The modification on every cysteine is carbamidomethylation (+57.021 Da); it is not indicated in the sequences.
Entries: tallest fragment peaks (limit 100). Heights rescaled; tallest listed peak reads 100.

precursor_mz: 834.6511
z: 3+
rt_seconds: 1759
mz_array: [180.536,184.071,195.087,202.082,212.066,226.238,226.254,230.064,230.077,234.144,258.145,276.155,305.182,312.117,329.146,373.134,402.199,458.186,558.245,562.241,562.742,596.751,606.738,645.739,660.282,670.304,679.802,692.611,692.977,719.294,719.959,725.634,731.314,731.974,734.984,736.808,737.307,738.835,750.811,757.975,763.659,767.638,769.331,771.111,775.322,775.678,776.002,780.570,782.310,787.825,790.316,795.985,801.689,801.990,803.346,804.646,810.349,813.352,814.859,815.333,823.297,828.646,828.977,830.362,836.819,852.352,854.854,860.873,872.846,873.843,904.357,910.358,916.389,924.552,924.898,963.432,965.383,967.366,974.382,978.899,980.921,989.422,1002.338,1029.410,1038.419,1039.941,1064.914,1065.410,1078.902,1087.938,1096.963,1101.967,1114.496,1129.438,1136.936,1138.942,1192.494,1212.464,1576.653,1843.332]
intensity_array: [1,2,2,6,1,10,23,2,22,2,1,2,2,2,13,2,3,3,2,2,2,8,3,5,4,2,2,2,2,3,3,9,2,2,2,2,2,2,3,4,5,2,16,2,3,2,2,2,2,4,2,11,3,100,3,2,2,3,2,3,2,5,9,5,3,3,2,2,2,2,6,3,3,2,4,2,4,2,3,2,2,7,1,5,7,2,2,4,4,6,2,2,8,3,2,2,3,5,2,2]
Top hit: NDVEQDEHRS(ph)PIEDEEGS(ph)EK
Certainty: high
Close rivals: none close
PTMs: phosphorylation on S10 and phosphorylation on S18; Molecular formula: C93H146N28O49P2; Theoretical neutral mass: 2500.9269 Da; Precursor error: +1.8 ppm; Cleavages seen: 11 of 19; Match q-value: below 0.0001; Precursor neutral mass: 2500.931 Da; Order taken from the database: N1-D2, Q5-E7, P11-I12, E15-S18, E19-K20
Assignments: 202.082 -> a2 | 212.066 -> b2-18 | 230.077 -> b2 | 258.145 -> y2-18 | 276.155 -> y2 | 312.117 -> b3-17 | 329.146 -> b3 | 373.134 -> EQD internal | 402.199 -> y4-98 | 458.186 -> b4 | 562.241 -> b9^2+ | 562.742 -> b9^2+ isotope | 596.751 -> b10-98^2+ | 606.738 -> y10^2+ | 645.739 -> b10^2+ | 660.282 -> y6-98 | 719.294 -> y12-98^2+ | 750.811 -> b12^2+ | 775.322 -> y7-98 | 787.825 -> y13-98^2+ | 801.990 -> precursor-98^3+ | 815.333 -> b13^2+ | 828.646 -> precursor-18^3+ | 828.977 -> precursor-17^3+ | 836.819 -> y13^2+ | 852.352 -> y14-98^2+ | 872.846 -> b14^2+ | 904.357 -> y8-98 | 967.366 -> b8 | 1002.338 -> y8 | 1038.419 -> y17-98^2+ | 1064.914 -> b18-98^2+ | 1065.410 -> b18-98^2+ isotope | 1078.902 -> y17-17^2+ | 1087.938 -> y18-98^2+ | 1114.496 -> y10-98 | 1129.438 -> b19-98^2+ | 1136.936 -> y18^2+ | 1192.494 -> b10-98 | 1212.464 -> y10

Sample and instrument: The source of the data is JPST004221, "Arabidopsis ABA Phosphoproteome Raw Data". Material from Arabidopsis thaliana was analysed. Sample details: strain: Col-0; genotype: wild type; material: shoot; treatment: abscisic acid (ABA); dose: 50 µM; time: 90 min; extract: phosphopeptide enrichment (HAMMOC). Protease: trypsin. Instrument: Q Exactive; fragmentation: HCD.